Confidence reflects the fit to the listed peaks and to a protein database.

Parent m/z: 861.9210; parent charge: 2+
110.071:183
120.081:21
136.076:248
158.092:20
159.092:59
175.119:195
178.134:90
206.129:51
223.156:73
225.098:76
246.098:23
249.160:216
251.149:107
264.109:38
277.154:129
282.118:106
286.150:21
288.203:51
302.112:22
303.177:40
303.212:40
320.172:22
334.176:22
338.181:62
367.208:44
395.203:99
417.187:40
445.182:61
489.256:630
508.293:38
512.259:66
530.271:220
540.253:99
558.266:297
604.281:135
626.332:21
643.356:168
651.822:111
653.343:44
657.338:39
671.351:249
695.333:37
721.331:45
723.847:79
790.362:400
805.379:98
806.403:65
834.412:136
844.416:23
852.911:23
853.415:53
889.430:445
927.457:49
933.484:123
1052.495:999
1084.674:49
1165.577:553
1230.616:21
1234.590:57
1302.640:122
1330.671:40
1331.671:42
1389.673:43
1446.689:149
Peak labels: 175.119 -> y(1) +R, 303.177 -> y(2) +Q, 489.256 -> y(3) +W, 604.281 -> y(4) +D, 790.362 -> y(5) +W, 889.430 -> y(6) +V, 1052.495 -> y(7) +Y, 1165.577 -> y(8) +L, 1302.640 -> y(9) +H, 651.822 -> y(9) 2+, 1389.673 -> y(10) +S, 695.333 -> y(10) 2+, 1446.689 -> y(11) +G, 723.847 -> y(11) 2+, 805.379 -> y(12) 2+ +Y, 277.154 -> b(2) +LY, 334.176 -> b(3) +G, 558.266 -> b(5) +SH, 671.351 -> b(6) +L, 834.412 -> b(7) +Y, 933.484 -> b(8) +V, 1234.590 -> b(10) +WD, 158.092 -> y(1)-NH3, 286.150 -> y(2)-NH3, 540.253 -> b(5)-H2O, 653.343 -> b(6)-H2O, 249.160 -> a(2), 530.271 -> a(5), 643.356 -> a(6), 852.911 -> p-H2O 2+, 853.415 -> p-NH3 2+, 223.156 -> int HL-CO, 225.098 -> int SH, 251.149 -> int HL, 264.109 -> int GSH-H2O, 282.118 -> int GSH, 302.112 -> int WD, 320.172 -> int SHL-H2O, 338.181 -> int SHL, 395.203 -> int GSHL, 445.182 -> int YGSH, 110.071 -> immonium H, 136.076 -> immonium Y, 159.092 -> immonium W
Peptide candidates:
- LYGSHLYVWDWQR (near certain, 99%)
Formula: C83H111N21O20; Monoisotopic mass: 1721.8314 Da; Precursor error: -2.3 ppm; Explained intensity: 89%; From protein: Methanethiol oxidase (SELENBP1, Q13228); Residues: 223-235; Neutral mass: 1721.827 Da; Residues whose order the peaks leave open: none

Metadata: The sample analysed here came from Homo sapiens. Fragment ions were generated by HCD.